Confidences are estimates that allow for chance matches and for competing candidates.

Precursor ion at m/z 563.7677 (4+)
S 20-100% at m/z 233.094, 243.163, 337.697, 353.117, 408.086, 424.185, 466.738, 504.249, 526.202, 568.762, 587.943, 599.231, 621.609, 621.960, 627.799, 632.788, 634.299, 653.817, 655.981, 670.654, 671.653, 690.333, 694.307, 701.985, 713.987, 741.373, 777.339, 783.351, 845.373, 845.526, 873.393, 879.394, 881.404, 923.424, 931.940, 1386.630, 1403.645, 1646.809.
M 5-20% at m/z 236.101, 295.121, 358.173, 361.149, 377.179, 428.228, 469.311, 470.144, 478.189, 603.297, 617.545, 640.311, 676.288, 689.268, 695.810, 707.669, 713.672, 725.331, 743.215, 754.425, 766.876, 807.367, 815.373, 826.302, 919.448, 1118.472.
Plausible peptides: {"LEFTDNKPNADKYENYYK": 0.90}
Modifications: none
Molecular formula: C102H146N24O34
Monoisotopic mass: 2251.0433 Da
Matched intensity: 24%
Backbone bonds with an ion: 8 of 17
Protein match: Uncharacterized protein (SAMN05444388_103183, A0A1M5KRD3)
Protein positions: 84-101
Peak identities: 879.394 = y(6), 504.249 = y(7)^2+, 766.876 = y(12)^2+, 1646.809 = y(13), 881.404 = y(14)^2+, 587.943 = y(14)^3+, 931.940 = y(15)^2+, 670.654 = y(16)^3+, 713.672 = y(17)^3+, 1386.630 = y(11)-H2O, 694.307 = y(11)-NH3^2+, 815.373 = y(13)-NH3^2+, 923.424 = y(15)-NH3^2+, 358.173 = int. DNK

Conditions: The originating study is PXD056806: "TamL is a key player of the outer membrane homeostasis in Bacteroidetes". In terms of species, the sample is from Flavobacterium johnsoniae. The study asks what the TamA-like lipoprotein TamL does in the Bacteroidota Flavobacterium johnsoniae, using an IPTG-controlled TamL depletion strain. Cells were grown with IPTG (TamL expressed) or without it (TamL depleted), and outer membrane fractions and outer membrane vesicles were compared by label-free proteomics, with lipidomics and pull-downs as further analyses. The proteins had been digested by trypsin. Spectrometer: timsTOF Pro.